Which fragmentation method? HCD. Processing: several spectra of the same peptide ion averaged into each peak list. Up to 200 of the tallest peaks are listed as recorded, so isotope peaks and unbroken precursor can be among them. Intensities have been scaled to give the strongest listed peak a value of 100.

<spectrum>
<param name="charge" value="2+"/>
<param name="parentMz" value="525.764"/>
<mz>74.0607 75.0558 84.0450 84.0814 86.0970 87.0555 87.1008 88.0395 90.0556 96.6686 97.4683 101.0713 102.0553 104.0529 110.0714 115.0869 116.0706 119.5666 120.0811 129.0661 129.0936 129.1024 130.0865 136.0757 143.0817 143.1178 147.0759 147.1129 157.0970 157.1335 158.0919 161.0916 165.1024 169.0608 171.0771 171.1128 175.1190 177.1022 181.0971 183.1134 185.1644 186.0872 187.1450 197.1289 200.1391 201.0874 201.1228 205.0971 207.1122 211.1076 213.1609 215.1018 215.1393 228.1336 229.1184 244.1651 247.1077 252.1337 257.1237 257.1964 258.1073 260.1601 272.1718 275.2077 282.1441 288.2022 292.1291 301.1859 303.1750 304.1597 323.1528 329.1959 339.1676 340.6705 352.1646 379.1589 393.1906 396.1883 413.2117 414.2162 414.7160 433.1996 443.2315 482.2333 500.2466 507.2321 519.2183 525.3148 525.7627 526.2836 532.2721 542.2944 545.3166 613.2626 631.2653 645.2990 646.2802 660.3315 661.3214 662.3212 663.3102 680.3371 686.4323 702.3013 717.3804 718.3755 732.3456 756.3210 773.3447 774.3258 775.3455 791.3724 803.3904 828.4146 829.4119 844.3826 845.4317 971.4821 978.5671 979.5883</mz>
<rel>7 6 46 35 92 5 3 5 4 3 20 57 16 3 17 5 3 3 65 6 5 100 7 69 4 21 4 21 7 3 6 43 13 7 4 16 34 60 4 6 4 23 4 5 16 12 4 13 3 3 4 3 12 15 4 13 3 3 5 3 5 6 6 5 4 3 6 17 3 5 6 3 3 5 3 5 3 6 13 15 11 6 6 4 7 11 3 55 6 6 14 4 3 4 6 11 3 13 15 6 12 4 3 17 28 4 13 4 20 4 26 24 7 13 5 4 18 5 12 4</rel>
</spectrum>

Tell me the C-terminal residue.
Alanine, i.e. A.

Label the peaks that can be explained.
90.0556 y1 +A, 161.0916 y2 +A, 260.1601 y3 +V, 228.1336 b2 +VQ, 413.2117 b4 +NA, 500.2466 b5 +S, 663.3102 b6 +Y, 791.3724 b7 +Q, 143.0817 y2-H2O, 211.1076 b2-NH3, 396.1883 b4-NH3, 482.2333 b5-H2O, 645.2990 b6-H2O, 646.2802 b6-NH3, 773.3447 b7-H2O, 200.1391 a2, 525.7627 prec++, 84.0450 Imm-Q-NH3, 87.0555 Imm-N, 101.0713 Imm-Q, 136.0757 Imm-Y

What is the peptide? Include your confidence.
VQNASYQVAA, probability 99%

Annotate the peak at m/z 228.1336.
At m/z 228.1336 the ion is b2, which denotes the first 2 residues (VQ), charge 1+.